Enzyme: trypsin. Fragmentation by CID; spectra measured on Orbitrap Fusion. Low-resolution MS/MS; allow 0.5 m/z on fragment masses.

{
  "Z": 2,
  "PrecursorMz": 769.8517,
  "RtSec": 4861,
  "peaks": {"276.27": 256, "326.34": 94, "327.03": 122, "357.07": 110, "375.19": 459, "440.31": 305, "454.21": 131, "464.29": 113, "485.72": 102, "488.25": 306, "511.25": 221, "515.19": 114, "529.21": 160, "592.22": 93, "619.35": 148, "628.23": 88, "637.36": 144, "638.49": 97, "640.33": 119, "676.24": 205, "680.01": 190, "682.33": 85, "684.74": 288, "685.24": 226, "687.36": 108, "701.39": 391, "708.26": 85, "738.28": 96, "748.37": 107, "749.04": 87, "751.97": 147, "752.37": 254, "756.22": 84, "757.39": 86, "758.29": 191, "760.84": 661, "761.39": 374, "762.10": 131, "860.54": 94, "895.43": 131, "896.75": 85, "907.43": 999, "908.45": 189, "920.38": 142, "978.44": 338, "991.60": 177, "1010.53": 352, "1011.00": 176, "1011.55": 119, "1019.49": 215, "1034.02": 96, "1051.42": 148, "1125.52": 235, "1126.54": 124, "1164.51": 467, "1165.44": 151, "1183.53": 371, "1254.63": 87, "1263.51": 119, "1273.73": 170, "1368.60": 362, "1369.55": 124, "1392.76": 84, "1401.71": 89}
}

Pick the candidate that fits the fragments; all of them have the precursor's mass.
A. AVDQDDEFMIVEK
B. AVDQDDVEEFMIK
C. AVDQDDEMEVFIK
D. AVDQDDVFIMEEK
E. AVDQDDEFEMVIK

Option A. In terms of matched b and y ions, the counts are 15 for A, 7 for B, 7 for C, 9 for D and 9 for E.

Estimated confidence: 99%
Fragment matches: 276.27 y2, 375.19 y3, 488.25 y4, 619.35 y5, 895.43 y7, 1010.53 y8, 1125.52 y9, 1368.60 y11, 529.21 b5, 920.38 b8, 1051.42 b9, 1164.51 b10, 1263.51 b11, 748.37 y6-H2O, 511.25 b5-H2O, 756.22 b7-NH3, 760.84 precursor-H2O 2+, 1126.54 y9 M+1, 1165.44 b10 M+1, 1369.55 y11 M+1